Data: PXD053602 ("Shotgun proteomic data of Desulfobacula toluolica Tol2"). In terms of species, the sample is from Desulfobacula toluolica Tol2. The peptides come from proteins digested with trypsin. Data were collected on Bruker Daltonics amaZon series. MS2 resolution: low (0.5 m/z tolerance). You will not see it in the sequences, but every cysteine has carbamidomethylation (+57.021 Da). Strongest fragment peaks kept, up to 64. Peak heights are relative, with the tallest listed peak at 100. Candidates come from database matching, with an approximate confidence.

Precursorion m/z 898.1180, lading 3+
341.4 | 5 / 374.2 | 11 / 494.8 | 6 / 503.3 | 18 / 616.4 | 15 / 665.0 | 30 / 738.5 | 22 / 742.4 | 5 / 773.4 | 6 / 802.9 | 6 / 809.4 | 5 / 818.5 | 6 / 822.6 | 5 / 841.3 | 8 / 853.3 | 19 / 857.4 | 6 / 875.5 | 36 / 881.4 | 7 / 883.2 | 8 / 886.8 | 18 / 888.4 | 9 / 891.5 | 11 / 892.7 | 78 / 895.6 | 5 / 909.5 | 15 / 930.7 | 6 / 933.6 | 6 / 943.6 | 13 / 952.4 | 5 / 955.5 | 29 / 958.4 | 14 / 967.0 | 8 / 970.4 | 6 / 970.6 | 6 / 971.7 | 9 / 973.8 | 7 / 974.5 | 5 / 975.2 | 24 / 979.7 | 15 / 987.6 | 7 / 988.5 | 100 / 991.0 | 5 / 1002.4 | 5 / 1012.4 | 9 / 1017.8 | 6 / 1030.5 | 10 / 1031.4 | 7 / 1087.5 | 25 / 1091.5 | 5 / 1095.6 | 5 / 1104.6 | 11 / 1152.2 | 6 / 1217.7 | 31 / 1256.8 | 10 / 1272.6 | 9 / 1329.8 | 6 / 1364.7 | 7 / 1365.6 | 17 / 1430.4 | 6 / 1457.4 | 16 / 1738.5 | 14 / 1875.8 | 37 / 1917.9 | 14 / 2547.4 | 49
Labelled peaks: y3 at 374.2; y4 at 503.3; y5 at 616.4; y7 at 818.5; y8 at 875.5; y10 at 1087.5; y13++ at 665.0; y14++ at 738.5; y16++ at 802.9; y19++ at 974.5; y23++ at 1152.2; b13 at 1364.7; y9-NH3 at 971.7; b20-H2O++ at 979.7; y17++ or b17++ at 853.3; y18++ or b18++ at 909.5; y20++ or b21-H2O++ at 1030.5
Sequence: FLEGGELEITGAFPSGVIGTTLENLK
Reliability: near certain, 99%
PTMs: none
Formula: C122H194N28O40
Calculated monoisotopic mass: 2691.4007 Da
Error: -25.4 ppm
Backbone bonds with an ion: 11 of 25
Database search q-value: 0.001
Source protein: Rubrerythrin (rbr, K0NBY8)
Observed mass: 2691.332 Da